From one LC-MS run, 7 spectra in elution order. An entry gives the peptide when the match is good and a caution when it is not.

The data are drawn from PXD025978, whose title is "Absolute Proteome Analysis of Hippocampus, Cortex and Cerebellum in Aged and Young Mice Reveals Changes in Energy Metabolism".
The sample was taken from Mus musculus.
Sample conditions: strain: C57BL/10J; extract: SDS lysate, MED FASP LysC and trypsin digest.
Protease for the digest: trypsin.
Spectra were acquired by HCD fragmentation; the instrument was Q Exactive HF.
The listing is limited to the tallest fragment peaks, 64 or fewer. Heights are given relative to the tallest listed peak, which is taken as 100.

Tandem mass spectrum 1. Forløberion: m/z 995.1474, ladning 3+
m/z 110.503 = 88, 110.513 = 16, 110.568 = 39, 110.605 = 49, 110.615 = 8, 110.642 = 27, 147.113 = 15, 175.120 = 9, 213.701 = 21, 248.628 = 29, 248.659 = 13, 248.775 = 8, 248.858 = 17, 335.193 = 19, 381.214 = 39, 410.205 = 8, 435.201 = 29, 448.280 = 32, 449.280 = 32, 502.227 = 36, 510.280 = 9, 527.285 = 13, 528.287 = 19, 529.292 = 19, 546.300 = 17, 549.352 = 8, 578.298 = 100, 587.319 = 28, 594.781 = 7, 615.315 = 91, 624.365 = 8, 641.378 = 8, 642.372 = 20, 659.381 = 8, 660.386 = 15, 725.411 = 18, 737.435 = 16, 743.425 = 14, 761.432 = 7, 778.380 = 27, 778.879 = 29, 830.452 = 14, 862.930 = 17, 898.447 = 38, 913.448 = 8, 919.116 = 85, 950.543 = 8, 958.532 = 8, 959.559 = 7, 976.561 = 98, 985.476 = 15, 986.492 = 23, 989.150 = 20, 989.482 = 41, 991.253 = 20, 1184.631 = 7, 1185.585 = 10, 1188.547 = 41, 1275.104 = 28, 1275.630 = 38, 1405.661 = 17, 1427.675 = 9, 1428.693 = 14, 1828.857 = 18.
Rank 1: IDISRRGNAGDCLANPAAPWGQGIDMER
Chance of being right: 0.60
Marked peaks:
m/z 110.503 = 88 "?", 110.513 = 16 "?", 110.568 = 39 "?", 110.605 = 49 "?", 110.615 = 8 "?", 110.642 = 27 "?", 147.113 = 15 "?", 175.120 = 9 "y1", 213.701 = 21 "?", 248.628 = 29 "?", 248.659 = 13 "?", 248.775 = 8 "?", 248.858 = 17 "?", 335.193 = 19 "?", 381.214 = 39 "?", 410.205 = 8 "?", 435.201 = 29 "y3", 448.280 = 32 "?", 449.280 = 32 "?", 502.227 = 36 "?", 510.280 = 9 "?", 527.285 = 13 "?", 528.287 = 19 "?", 529.292 = 19 "?", 546.300 = 17 "?", 549.352 = 8 "?", 578.298 = 100 "b11^2", 587.319 = 28 "?", 594.781 = 7 "y10^2", 615.315 = 91 "?", 624.365 = 8 "?", 641.378 = 8 "?", 642.372 = 20 "?", 659.381 = 8 "?", 660.386 = 15 "?", 725.411 = 18 "?", 737.435 = 16 "?", 743.425 = 14 "?", 761.432 = 7 "?", 778.380 = 27 "?", 778.879 = 29 "b15^2", 830.452 = 14 "?", 862.930 = 17 "b17^2", 898.447 = 38 "b18^2", 913.448 = 8 "?", 919.116 = 85 "y26^3", 950.543 = 8 "?", 958.532 = 8 "?", 959.559 = 7 "?", 976.561 = 98 "?", 985.476 = 15 "?", 986.492 = 23 "?", 989.150 = 20 "parent-H2O^3", 989.482 = 41 "parent-NH3^3", 991.253 = 20 "?", 1184.631 = 7 "?", 1185.585 = 10 "?", 1188.547 = 41 "y10", 1275.104 = 28 "b25^2", 1275.630 = 38 "?", 1405.661 = 17 "?", 1427.675 = 9 "y13", 1428.693 = 14 "?", 1828.857 = 18 "y17".

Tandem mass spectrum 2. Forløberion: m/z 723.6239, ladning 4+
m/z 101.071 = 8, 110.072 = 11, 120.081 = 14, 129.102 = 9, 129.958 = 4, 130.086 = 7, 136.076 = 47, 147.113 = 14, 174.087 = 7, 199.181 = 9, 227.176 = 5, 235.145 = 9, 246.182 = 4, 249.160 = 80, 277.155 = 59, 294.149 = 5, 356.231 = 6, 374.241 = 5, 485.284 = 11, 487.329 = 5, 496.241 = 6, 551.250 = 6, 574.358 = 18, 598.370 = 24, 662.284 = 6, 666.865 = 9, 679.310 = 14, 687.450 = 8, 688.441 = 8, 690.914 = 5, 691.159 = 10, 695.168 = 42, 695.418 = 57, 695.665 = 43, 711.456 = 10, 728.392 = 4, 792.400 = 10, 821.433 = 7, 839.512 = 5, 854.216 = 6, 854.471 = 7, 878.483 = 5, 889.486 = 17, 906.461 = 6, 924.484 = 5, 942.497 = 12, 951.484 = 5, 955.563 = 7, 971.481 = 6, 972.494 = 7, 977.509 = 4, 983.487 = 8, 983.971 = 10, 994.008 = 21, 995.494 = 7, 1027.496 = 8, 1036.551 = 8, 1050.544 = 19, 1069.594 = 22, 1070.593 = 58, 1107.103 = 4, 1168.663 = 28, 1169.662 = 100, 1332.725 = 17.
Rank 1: RVTQILQSPAFREDLECLIQEQM[+15.9949]K
Chance of being right: 0.99
Marked peaks:
m/z 101.071 = 8 "Imm-Q", 110.072 = 11 "?", 120.081 = 14 "b2-NH3^2", 129.102 = 9 "y1-H2O", 129.958 = 4 "?", 130.086 = 7 "y1-NH3", 136.076 = 47 "?", 147.113 = 14 "y1", 174.087 = 7 "?", 199.181 = 9 "?", 227.176 = 5 "?", 235.145 = 9 "?", 246.182 = 4 "?", 249.160 = 80 "?", 277.155 = 59 "?", 294.149 = 5 "y2", 356.231 = 6 "b6^2", 374.241 = 5 "?", 485.284 = 11 "b4", 487.329 = 5 "?", 496.241 = 6 "y8-NH3^2", 551.250 = 6 "y4", 574.358 = 18 "?", 598.370 = 24 "b5", 662.284 = 6 "y5-NH3", 666.865 = 9 "?", 679.310 = 14 "y5", 687.450 = 8 "?", 688.441 = 8 "?", 690.914 = 5 "?", 691.159 = 10 "?", 695.168 = 42 "?", 695.418 = 57 "?", 695.665 = 43 "?", 711.456 = 10 "b6", 728.392 = 4 "y6-CH4SO", 792.400 = 10 "y6", 821.433 = 7 "b14^2", 839.512 = 5 "b7", 854.216 = 6 "?", 854.471 = 7 "?", 878.483 = 5 "?", 889.486 = 17 "?", 906.461 = 6 "?", 924.484 = 5 "?", 942.497 = 12 "b16^2", 951.484 = 5 "?", 955.563 = 7 "?", 971.481 = 6 "?", 972.494 = 7 "?", 977.509 = 4 "?", 983.487 = 8 "y16^2", 983.971 = 10 "?", 994.008 = 21 "b17^2", 995.494 = 7 "?", 1027.496 = 8 "?", 1036.551 = 8 "?", 1050.544 = 19 "b18^2", 1069.594 = 22 "?", 1070.593 = 58 "?", 1107.103 = 4 "b19^2", 1168.663 = 28 "?", 1169.662 = 100 "?", 1332.725 = 17 "?".

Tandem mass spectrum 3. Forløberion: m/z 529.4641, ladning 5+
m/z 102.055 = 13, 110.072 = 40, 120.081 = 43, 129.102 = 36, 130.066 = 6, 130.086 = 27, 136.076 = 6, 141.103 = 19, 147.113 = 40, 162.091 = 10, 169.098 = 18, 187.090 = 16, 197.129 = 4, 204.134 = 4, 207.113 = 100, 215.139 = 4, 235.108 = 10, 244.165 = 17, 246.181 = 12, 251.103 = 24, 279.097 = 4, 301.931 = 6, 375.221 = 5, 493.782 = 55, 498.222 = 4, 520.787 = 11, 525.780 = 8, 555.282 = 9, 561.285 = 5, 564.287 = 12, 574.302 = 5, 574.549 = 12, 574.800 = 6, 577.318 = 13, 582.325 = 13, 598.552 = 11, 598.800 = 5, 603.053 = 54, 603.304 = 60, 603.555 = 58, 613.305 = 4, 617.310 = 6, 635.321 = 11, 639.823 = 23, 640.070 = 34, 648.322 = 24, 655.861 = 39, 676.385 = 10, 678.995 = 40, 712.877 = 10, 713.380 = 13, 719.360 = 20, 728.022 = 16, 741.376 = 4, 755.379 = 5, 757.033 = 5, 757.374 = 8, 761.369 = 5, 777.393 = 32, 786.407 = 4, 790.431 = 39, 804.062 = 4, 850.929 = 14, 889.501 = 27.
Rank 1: SFDNIRNWIRNIEEHASADVEK
Chance of being right: 0.90
Marked peaks:
m/z 102.055 = 13 "Imm-E", 110.072 = 40 "Imm-H", 120.081 = 43 "Imm-F", 129.102 = 36 "y1-H2O", 130.066 = 6 "y2-NH3^2", 130.086 = 27 "y1-NH3", 136.076 = 6 "?", 141.103 = 19 "?", 147.113 = 40 "y1", 162.091 = 10 "?", 169.098 = 18 "?", 187.090 = 16 "?", 197.129 = 4 "?", 204.134 = 4 "?", 207.113 = 100 "a2", 215.139 = 4 "?", 235.108 = 10 "b2", 244.165 = 17 "?", 246.181 = 12 "?", 251.103 = 24 "?", 279.097 = 4 "?", 301.931 = 6 "?", 375.221 = 5 "y3", 493.782 = 55 "?", 498.222 = 4 "?", 520.787 = 11 "?", 525.780 = 8 "?", 555.282 = 9 "?", 561.285 = 5 "y5", 564.287 = 12 "?", 574.302 = 5 "?", 574.549 = 12 "?", 574.800 = 6 "?", 577.318 = 13 "?", 582.325 = 13 "?", 598.552 = 11 "?", 598.800 = 5 "?", 603.053 = 54 "?", 603.304 = 60 "?", 603.555 = 58 "?", 613.305 = 4 "?", 617.310 = 6 "?", 635.321 = 11 "?", 639.823 = 23 "?", 640.070 = 34 "?", 648.322 = 24 "y6", 655.861 = 39 "?", 676.385 = 10 "?", 678.995 = 40 "?", 712.877 = 10 "?", 713.380 = 13 "?", 719.360 = 20 "y7", 728.022 = 16 "?", 741.376 = 4 "?", 755.379 = 5 "?", 757.033 = 5 "b19^3", 757.374 = 8 "?", 761.369 = 5 "?", 777.393 = 32 "?", 786.407 = 4 "?", 790.431 = 39 "?", 804.062 = 4 "?", 850.929 = 14 "?", 889.501 = 27 "?".

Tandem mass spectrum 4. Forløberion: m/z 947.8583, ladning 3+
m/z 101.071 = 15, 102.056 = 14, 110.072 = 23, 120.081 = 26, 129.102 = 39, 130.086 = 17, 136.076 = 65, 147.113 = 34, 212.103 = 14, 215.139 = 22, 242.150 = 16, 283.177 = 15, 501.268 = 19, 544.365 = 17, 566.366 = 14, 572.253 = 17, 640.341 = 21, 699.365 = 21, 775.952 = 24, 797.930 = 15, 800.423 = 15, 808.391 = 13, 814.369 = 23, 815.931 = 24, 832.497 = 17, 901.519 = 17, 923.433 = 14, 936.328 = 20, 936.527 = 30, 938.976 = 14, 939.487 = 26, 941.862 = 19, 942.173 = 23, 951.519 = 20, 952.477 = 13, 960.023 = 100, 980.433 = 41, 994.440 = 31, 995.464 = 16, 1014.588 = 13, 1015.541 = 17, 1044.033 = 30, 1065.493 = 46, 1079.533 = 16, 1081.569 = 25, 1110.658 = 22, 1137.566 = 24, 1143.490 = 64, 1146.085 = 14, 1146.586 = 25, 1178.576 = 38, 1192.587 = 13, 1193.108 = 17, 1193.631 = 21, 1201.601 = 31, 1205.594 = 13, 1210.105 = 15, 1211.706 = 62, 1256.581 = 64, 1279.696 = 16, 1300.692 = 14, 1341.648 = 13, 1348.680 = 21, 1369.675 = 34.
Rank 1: ELSDIALRIVTPGKGILAADESVGSMAK
Chance of being right: 0.90
Marked peaks:
m/z 101.071 = 15 "?", 102.056 = 14 "a1", 110.072 = 23 "?", 120.081 = 26 "?", 129.102 = 39 "y1-H2O", 130.086 = 17 "y1-NH3", 136.076 = 65 "?", 147.113 = 34 "y1", 212.103 = 14 "?", 215.139 = 22 "a2", 242.150 = 16 "?", 283.177 = 15 "PGK internal", 501.268 = 19 "?", 544.365 = 17 "?", 566.366 = 14 "PGKGIL internal", 572.253 = 17 "?", 640.341 = 21 "?", 699.365 = 21 "?", 775.952 = 24 "b15^2", 797.930 = 15 "?", 800.423 = 15 "?", 808.391 = 13 "y8", 814.369 = 23 "?", 815.931 = 24 "y17^2", 832.497 = 17 "b16^2", 901.519 = 17 "?", 923.433 = 14 "?", 936.328 = 20 "?", 936.527 = 30 "?", 938.976 = 14 "?", 939.487 = 26 "?", 941.862 = 19 "?", 942.173 = 23 "parent-NH3^3", 951.519 = 20 "?", 952.477 = 13 "?", 960.023 = 100 "?", 980.433 = 41 "?", 994.440 = 31 "?", 995.464 = 16 "?", 1014.588 = 13 "?", 1015.541 = 17 "?", 1044.033 = 30 "?", 1065.493 = 46 "y11", 1079.533 = 16 "?", 1081.569 = 25 "?", 1110.658 = 22 "b10", 1137.566 = 24 "?", 1143.490 = 64 "?", 1146.085 = 14 "?", 1146.586 = 25 "?", 1178.576 = 38 "y12", 1192.587 = 13 "?", 1193.108 = 17 "?", 1193.631 = 21 "?", 1201.601 = 31 "?", 1205.594 = 13 "?", 1210.105 = 15 "?", 1211.706 = 62 "b11", 1256.581 = 64 "?", 1279.696 = 16 "?", 1300.692 = 14 "?", 1341.648 = 13 "?", 1348.680 = 21 "y14", 1369.675 = 34 "?".

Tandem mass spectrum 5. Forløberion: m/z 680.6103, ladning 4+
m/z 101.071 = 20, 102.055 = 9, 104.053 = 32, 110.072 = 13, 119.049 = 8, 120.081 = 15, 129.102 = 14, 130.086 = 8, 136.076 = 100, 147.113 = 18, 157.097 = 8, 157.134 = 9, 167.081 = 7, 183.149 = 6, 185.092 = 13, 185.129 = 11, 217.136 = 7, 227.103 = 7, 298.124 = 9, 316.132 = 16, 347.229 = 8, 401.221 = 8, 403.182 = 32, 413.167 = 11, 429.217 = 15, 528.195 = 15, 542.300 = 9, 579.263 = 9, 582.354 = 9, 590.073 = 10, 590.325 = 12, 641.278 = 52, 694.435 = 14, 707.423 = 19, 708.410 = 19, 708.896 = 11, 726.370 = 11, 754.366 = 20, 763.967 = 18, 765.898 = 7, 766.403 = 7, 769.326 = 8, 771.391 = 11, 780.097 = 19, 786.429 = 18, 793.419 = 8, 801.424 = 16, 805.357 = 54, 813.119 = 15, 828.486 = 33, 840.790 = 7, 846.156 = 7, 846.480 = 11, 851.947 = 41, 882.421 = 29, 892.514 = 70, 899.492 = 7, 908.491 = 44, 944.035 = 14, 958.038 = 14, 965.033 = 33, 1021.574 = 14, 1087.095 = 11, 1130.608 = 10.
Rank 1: SIRGVLTQFRAALLEAGMPESTEDK
Chance of being right: 0.90
Marked peaks:
m/z 101.071 = 20 "Imm-Q", 102.055 = 9 "Imm-E", 104.053 = 32 "Imm-M", 110.072 = 13 "?", 119.049 = 8 "?", 120.081 = 15 "Imm-F", 129.102 = 14 "y1-H2O", 130.086 = 8 "y1-NH3", 136.076 = 100 "?", 147.113 = 18 "y1", 157.097 = 8 "?", 157.134 = 9 "?", 167.081 = 7 "?", 183.149 = 6 "?", 185.092 = 13 "?", 185.129 = 11 "?", 217.136 = 7 "?", 227.103 = 7 "?", 298.124 = 9 "?", 316.132 = 16 "?", 347.229 = 8 "?", 401.221 = 8 "?", 403.182 = 32 "y7^2", 413.167 = 11 "?", 429.217 = 15 "?", 528.195 = 15 "?", 542.300 = 9 "?", 579.263 = 9 "y5", 582.354 = 9 "?", 590.073 = 10 "?", 590.325 = 12 "?", 641.278 = 52 "?", 694.435 = 14 "?", 707.423 = 19 "b13^2", 708.410 = 19 "?", 708.896 = 11 "?", 726.370 = 11 "?", 754.366 = 20 "?", 763.967 = 18 "b14^2", 765.898 = 7 "?", 766.403 = 7 "?", 769.326 = 8 "?", 771.391 = 11 "?", 780.097 = 19 "?", 786.429 = 18 "?", 793.419 = 8 "?", 801.424 = 16 "?", 805.357 = 54 "y7", 813.119 = 15 "?", 828.486 = 33 "b15^2", 840.790 = 7 "?", 846.156 = 7 "?", 846.480 = 11 "?", 851.947 = 41 "?", 882.421 = 29 "?", 892.514 = 70 "b17^2", 899.492 = 7 "?", 908.491 = 44 "?", 944.035 = 14 "?", 958.038 = 14 "b18^2", 965.033 = 33 "?", 1021.574 = 14 "?", 1087.095 = 11 "?", 1130.608 = 10 "?".
Apparently also in the isolation window: LPEADDIQYPSMLLLTADHDDRVVPLHSLK, 5+, precursor 681.16. Ions: y3 347.229, b6 641.278, b7 754.366, b8 882.421

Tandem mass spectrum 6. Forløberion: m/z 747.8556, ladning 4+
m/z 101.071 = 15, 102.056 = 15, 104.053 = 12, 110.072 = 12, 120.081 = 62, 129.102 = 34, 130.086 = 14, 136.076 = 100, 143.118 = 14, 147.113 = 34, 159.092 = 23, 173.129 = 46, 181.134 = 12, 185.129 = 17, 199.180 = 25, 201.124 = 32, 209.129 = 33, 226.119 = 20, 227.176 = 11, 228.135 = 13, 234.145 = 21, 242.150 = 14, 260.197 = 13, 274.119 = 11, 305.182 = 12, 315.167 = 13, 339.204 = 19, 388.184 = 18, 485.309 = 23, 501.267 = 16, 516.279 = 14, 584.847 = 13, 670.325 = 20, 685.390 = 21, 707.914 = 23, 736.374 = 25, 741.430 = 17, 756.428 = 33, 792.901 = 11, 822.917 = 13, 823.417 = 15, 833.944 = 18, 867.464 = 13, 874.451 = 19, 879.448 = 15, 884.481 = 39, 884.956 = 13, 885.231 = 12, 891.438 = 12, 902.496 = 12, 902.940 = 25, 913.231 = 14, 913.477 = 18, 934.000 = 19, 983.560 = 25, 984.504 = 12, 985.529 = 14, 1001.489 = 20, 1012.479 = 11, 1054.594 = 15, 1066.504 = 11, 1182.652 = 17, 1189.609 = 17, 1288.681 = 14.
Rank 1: LISWYDNEYGYSNRVVDLMAYMASK
Chance of being right: 0.90
Marked peaks:
m/z 101.071 = 15 "?", 102.056 = 15 "Imm-E", 104.053 = 12 "Imm-M", 110.072 = 12 "?", 120.081 = 62 "?", 129.102 = 34 "y1-H2O", 130.086 = 14 "y1-NH3", 136.076 = 100 "Imm-Y", 143.118 = 14 "?", 147.113 = 34 "y1", 159.092 = 23 "Imm-W", 173.129 = 46 "?", 181.134 = 12 "?", 185.129 = 17 "?", 199.180 = 25 "a2", 201.124 = 32 "?", 209.129 = 33 "?", 226.119 = 20 "?", 227.176 = 11 "b2", 228.135 = 13 "?", 234.145 = 21 "y2", 242.150 = 14 "?", 260.197 = 13 "?", 274.119 = 11 "?", 305.182 = 12 "y3", 315.167 = 13 "?", 339.204 = 19 "?", 388.184 = 18 "?", 485.309 = 23 "?", 501.267 = 16 "?", 516.279 = 14 "?", 584.847 = 13 "?", 670.325 = 20 "y6", 685.390 = 21 "?", 707.914 = 23 "?", 736.374 = 25 "?", 741.430 = 17 "?", 756.428 = 33 "?", 792.901 = 11 "y14^2", 822.917 = 13 "?", 823.417 = 15 "?", 833.944 = 18 "?", 867.464 = 13 "?", 874.451 = 19 "?", 879.448 = 15 "?", 884.481 = 39 "?", 884.956 = 13 "?", 885.231 = 12 "?", 891.438 = 12 "?", 902.496 = 12 "?", 902.940 = 25 "y16^2", 913.231 = 14 "?", 913.477 = 18 "?", 934.000 = 19 "?", 983.560 = 25 "?", 984.504 = 12 "?", 985.529 = 14 "?", 1001.489 = 20 "?", 1012.479 = 11 "?", 1054.594 = 15 "?", 1066.504 = 11 "?", 1182.652 = 17 "?", 1189.609 = 17 "?", 1288.681 = 14 "?".

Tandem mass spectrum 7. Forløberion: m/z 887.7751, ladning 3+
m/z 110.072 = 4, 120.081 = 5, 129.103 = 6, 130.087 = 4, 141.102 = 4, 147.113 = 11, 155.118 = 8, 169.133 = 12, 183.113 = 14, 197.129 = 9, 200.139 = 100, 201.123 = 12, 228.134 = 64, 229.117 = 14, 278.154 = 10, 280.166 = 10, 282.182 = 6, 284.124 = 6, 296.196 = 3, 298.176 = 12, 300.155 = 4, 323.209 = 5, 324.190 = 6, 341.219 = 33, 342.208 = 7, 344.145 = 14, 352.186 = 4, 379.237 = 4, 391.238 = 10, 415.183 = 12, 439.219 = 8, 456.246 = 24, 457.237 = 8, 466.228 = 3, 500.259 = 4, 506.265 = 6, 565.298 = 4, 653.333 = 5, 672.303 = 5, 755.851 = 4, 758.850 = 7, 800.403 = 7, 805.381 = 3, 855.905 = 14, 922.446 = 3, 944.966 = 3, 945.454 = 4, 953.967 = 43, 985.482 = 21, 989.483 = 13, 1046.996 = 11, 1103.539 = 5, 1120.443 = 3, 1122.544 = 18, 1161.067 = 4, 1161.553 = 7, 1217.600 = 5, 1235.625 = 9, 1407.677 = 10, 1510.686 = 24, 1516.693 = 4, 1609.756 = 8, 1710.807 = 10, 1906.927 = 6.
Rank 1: NLLDIDAPVTVCGDIHGQFFDLMK
Chance of being right: 0.99
Marked peaks:
m/z 110.072 = 4 "Imm-H", 120.081 = 5 "Imm-F", 129.103 = 6 "y1-H2O", 130.087 = 4 "y1-NH3", 141.102 = 4 "?", 147.113 = 11 "y1", 155.118 = 8 "?", 169.133 = 12 "PV-CO internal", 183.113 = 14 "VT-H2O internal", 197.129 = 9 "PV internal", 200.139 = 100 "a2", 201.123 = 12 "VT internal", 228.134 = 64 "b2", 229.117 = 14 "LD internal", 278.154 = 10 "y2", 280.166 = 10 "PVT-H2O internal", 282.182 = 6 "?", 284.124 = 6 "DAP internal", 296.196 = 3 "?", 298.176 = 12 "PVT internal", 300.155 = 4 "IDA internal", 323.209 = 5 "b3-H2O", 324.190 = 6 "b3-NH3", 341.219 = 33 "b3", 342.208 = 7 "?", 344.145 = 14 "DID internal", 352.186 = 4 "?", 379.237 = 4 "?", 391.238 = 10 "y3", 415.183 = 12 "DIDA internal", 439.219 = 8 "b4-NH3", 456.246 = 24 "b4", 457.237 = 8 "?", 466.228 = 3 "?", 500.259 = 4 "PVTVC internal", 506.265 = 6 "y4", 565.298 = 4 "?", 653.333 = 5 "y5", 672.303 = 5 "?", 755.851 = 4 "y13^2", 758.850 = 7 "?", 800.403 = 7 "y6", 805.381 = 3 "y14^2", 855.905 = 14 "y15^2", 922.446 = 3 "?", 944.966 = 3 "y17-H2O^2", 945.454 = 4 "y17-NH3^2", 953.967 = 43 "y17^2", 985.482 = 21 "y8", 989.483 = 13 "y18^2", 1046.996 = 11 "y19^2", 1103.539 = 5 "y20^2", 1120.443 = 3 "?", 1122.544 = 18 "y9", 1161.067 = 4 "?", 1161.553 = 7 "?", 1217.600 = 5 "y22^2", 1235.625 = 9 "y10", 1407.677 = 10 "y12", 1510.686 = 24 "y13", 1516.693 = 4 "?", 1609.756 = 8 "y14", 1710.807 = 10 "y15", 1906.927 = 6 "y17".